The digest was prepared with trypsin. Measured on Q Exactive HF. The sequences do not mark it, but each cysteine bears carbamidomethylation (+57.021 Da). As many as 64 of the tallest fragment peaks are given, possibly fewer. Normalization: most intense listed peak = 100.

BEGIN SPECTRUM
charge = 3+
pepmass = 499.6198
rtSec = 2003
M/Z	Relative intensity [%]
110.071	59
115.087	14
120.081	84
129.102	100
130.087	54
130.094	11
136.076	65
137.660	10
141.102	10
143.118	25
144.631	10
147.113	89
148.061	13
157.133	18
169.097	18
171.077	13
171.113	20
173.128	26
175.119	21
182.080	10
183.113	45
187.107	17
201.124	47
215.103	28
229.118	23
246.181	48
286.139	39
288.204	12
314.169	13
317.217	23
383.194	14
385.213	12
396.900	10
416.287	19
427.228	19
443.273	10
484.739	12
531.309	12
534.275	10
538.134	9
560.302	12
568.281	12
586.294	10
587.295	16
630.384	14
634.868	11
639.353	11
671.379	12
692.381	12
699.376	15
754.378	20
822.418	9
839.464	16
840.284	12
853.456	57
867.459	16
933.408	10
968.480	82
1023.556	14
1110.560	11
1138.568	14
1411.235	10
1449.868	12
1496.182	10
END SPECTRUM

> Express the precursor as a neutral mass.
(m/z − 1.00728) × 3 = 1495.838 Da.

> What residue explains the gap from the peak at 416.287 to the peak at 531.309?
The spacing of 115.022 matches aspartate (D), whose residue mass is 115.027.

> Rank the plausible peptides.
LDAVRGSPAVDVAVK
Certainty: high

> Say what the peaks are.
129.102,y1-H2O+
130.087,y1-NH3+
147.113,y1+
201.124,a2+
229.118,b2+
246.181,y2+
286.139,DAV internal
314.169,VDV internal
317.217,y3+
383.194,PAVD internal
416.287,y4+
531.309,y5+
630.384,y6+
634.868,y13++
671.379,a7+
692.381,y14++
699.376,b7+
867.459,b9+

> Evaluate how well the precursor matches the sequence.
The expected m/z is 499.6192, making the error +1.2 ppm.

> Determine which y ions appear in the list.
y1, y2, y3, y4, y5, y6, y13 and y14.

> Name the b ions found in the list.
b2, b7 and b9.

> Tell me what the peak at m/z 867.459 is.
The annotation at m/z 867.459 is b9+, which stands for the first 9 residues (LDAVRGSPA), charge 1+.